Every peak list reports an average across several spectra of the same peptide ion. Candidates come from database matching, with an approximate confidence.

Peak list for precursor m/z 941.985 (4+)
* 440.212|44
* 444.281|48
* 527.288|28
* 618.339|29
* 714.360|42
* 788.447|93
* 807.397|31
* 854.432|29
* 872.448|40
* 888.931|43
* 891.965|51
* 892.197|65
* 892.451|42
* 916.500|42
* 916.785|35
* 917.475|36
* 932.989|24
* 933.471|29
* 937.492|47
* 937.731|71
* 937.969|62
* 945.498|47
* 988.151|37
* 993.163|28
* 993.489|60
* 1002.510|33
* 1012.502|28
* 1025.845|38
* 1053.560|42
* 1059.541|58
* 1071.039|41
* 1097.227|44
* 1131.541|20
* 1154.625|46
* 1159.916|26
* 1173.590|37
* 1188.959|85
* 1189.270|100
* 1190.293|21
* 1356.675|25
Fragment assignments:
mz,ion
444.281,y4
618.339,y6
788.447,y8
916.500,y9
1053.560,y10
527.288,y10++
1154.625,y11
807.397,y15++
888.931,y16++
1002.510,y18++
1071.039,y19++
714.360,y19+++
854.432,y22+++
988.151,y26+++
1025.845,y27+++
1059.541,y28+++
1097.227,y29+++
1159.916,y31+++
1188.959,y32+++
945.498,b17++
1356.675,b24++
993.163,b26+++
993.489,y18-H2O++
872.448,b9-H2O
937.492,parent-H2O++++
937.731,parent-NH3++++
937.969,parent-NH3++++ isotope
Assignment: SLSSTLTLSKADYEKHKVYAC[Carbamidomethyl]EVTHQGLSSPVTK
Conf.: confident, 99%
Could also be: -
Mods: carbamidomethylation on C21; Elemental formula: C164H266N44O55S; Share of listed intensity explained: 70%; Backbone bonds with an ion: 18 of 33

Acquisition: Fragmentation was done with HCD.